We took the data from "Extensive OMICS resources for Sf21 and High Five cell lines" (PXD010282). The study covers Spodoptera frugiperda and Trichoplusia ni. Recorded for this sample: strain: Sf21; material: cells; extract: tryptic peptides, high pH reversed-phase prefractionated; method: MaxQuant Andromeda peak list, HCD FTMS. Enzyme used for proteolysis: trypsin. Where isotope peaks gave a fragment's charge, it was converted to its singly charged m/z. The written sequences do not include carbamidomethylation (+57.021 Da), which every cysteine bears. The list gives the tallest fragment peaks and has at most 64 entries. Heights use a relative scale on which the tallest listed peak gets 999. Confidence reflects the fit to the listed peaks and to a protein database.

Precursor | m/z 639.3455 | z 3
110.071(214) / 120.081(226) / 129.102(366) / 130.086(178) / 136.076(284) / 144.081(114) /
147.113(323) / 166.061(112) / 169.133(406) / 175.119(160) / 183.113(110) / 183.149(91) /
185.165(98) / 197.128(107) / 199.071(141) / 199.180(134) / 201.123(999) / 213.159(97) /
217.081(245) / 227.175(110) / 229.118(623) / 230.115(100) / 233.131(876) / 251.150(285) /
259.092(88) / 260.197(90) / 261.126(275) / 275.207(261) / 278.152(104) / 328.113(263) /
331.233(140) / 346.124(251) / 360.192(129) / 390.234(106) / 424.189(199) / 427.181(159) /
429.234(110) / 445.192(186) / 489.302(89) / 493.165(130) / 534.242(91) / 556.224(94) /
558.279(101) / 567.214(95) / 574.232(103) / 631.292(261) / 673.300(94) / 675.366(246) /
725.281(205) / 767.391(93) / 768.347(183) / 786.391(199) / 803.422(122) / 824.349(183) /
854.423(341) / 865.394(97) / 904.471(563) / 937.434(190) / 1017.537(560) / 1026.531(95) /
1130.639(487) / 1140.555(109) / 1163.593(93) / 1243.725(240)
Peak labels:
y_1 147.113
y_2 275.207
y_3 390.234
y_4 489.302
y_6 675.366
y_7 803.422
y_8 904.471
y_10 1130.639
y_11 1243.725
b_2 229.118
b_4 445.192
b_5 574.232
b_6 673.300
b_7 786.391
y_1-H2O 129.102
y_1-NH3 130.086
b_4-H2O 427.181
b_5-H2O 556.224
a_2 201.123
internal VI-CO 185.165
internal ES-H2O 199.071
internal II-CO 199.180
internal VI 213.159
internal ES 217.081
internal II 227.175
internal TQ 230.115
internal EE 259.092
internal EES-H2O 328.113
internal EES 346.124
internal SEVI 429.234
Potential peptides:
1. VEESEVIIITQGEVDKK (prob. 99%)
Mods: none | Chemical formula: C83H142N20O31 | Intensity explained: 51% | Backbone bonds with an ion: 12 of 16 | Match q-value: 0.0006 | Observed mass: 1915.015 Da | Residues whose order the peaks leave open: V1-E2, E3-S4, G12-E13